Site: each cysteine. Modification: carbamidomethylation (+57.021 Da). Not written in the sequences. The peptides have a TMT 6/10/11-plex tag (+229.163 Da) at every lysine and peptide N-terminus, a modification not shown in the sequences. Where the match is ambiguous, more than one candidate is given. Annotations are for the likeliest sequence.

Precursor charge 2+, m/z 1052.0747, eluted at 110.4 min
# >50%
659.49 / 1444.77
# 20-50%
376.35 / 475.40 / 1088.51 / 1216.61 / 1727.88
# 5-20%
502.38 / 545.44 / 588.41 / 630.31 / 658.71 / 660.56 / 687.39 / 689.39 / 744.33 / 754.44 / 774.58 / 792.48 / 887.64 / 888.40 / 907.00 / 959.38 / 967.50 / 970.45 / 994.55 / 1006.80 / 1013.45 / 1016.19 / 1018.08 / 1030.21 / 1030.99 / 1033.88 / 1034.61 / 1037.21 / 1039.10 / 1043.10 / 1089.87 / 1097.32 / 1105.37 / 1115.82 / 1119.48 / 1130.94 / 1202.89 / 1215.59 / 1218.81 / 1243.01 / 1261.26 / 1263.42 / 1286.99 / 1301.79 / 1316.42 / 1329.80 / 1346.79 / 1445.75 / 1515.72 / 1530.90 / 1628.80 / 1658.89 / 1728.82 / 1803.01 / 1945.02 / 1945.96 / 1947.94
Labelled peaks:
376.35	y1 +K
475.40	y2 +V
588.41	y3 +L
659.49	y4 +A
774.58	y5 +D
887.64	y6 +L
1530.90	y14
1658.89	y16 +GA
1803.01	y18 +GS
502.38	b4
630.31	b6 +AG
687.39	b7 +G
744.33	b8 +G
959.38	b11 +GSA
1088.51	b12 +E
1216.61	b13 +Q
1329.80	b14 +L
1444.77	b15 +D
1515.72	b16 +A
1628.80	b17 +L
1727.88	b18 +V
792.48	y15-H2O(2+)
545.44	a5
1043.10	precursor-H2O(2+)
660.56	y4 13C
1445.75	b15 13C
1728.82	b18 13C
Top candidate: AGSGAGGGGSAEQLDALVK
Match confidence: 99%
Formula: C83[13C]8H153N23[15N]2O31 | Monoisotopic mass: 2102.1373 Da | Intensity explained: 63% | Species: Homo sapiens | Specificity: one end was not made by the enzyme | Order taken from the database: G2-S3, G9-A11

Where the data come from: The sample was sourced from Homo sapiens. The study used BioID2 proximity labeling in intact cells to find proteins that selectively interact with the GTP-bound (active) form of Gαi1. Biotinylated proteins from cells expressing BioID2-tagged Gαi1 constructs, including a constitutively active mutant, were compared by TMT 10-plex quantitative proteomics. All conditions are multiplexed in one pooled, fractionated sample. The proteins were cleaved with trypsin. Which instrument and fragmentation? Orbitrap Fusion and CID. Fragment masses are of low resolution, good to about 0.5 m/z.